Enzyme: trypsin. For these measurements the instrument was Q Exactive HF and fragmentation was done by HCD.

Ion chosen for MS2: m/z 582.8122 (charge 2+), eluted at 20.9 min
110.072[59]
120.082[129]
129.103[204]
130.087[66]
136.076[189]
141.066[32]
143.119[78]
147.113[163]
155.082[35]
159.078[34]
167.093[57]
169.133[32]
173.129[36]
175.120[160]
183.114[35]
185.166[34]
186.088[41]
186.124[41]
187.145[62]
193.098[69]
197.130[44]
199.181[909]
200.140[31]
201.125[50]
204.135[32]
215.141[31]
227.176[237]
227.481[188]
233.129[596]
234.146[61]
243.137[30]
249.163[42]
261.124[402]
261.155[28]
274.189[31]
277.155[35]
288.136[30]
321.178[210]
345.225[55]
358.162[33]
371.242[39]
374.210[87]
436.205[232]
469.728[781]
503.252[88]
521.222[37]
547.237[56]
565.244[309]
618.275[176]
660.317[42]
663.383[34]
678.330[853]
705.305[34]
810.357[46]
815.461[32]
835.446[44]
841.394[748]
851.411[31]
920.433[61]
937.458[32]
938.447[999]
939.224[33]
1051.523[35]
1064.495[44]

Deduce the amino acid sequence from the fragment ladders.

In neutral form, the 2+ precursor at m/z 582.8122 has a mass of 1163.610 Da.

y series, C-terminal end first, starting from the mass of water plus a proton (19.018):
y1 147.113: +128.095 = K
y2 234.146: +87.033 = S
y3 321.178: +87.032 = S
y4 436.205: +115.027 = D
y5 565.244: +129.039 = E
y6 678.330: +113.086 = L/I
y7 841.394: +163.064 = Y
y8 938.447: +97.053 = P
y9 1051.523: +113.076 = L/I
From the last y ion to the whole peptide (MH+): 113.09 = L/I

ILPYLEDSSK is the matched peptide, and its calculated mass is 1163.607 Da. The masses do not tell L from I, so that choice is not read from the ladders.

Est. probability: 99%
Matched peaks: y1 +K at 147.11 | y2 +S at 234.15 | y3 +S at 321.18 | y4 +D at 436.21 | y5 +E at 565.24 | y6 +L at 678.33 | y7 +Y at 841.39 | y8 +P at 938.45 | y8++ at 469.73 | y9 +L at 1051.52 | b2 +IL at 227.18 | y1-H2O at 129.10 | y1-NH3 at 130.09 | y5-H2O at 547.24 | y6-H2O at 660.32 | y8-H2O at 920.43 | a2 at 199.18 | int PY-CO at 233.13 | int PY at 261.12 | int YL at 277.16 | int LED at 358.16 | int LPY at 374.21 | int PYLE at 503.25 | int YLED at 521.22 | int PYLED at 618.28 | int PYLEDS at 705.31 | Imm-Y at 136.08